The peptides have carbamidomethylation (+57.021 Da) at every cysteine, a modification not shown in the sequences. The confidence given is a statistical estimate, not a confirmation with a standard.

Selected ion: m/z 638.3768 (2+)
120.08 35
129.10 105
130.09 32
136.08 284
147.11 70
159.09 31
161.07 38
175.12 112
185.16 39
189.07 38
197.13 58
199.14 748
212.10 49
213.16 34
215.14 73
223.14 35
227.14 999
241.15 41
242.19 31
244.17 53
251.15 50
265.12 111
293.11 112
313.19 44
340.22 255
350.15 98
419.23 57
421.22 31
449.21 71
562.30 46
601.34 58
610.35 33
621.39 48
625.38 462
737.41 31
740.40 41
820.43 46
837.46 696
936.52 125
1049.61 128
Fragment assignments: y1 = 175.12; y5 = 625.38; y5^2 = 313.19; y6 = 740.40; y7 = 837.46; y7^2 = 419.23; y8 = 936.52; y9 = 1049.61; b2 = 227.14; b3 = 340.22; y7-NH3 = 820.43; a2 = 199.14; internal LV-CO = 185.16; internal VP = 197.13; internal LV = 213.16; internal IT = 215.14; internal PDH = 350.15; internal VPDH = 449.21; internal PDHVI = 562.30
Likeliest peptide: [Delta:H(2)C(2)]-SLLVPDHVITR (favoured)

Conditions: The sample under study is from Homo sapiens. Recorded for this sample: strain: OCI-AML5; material: cells. Proteins were digested with trypsin. MS2 spectra: HCD, acquired on Q Exactive HF.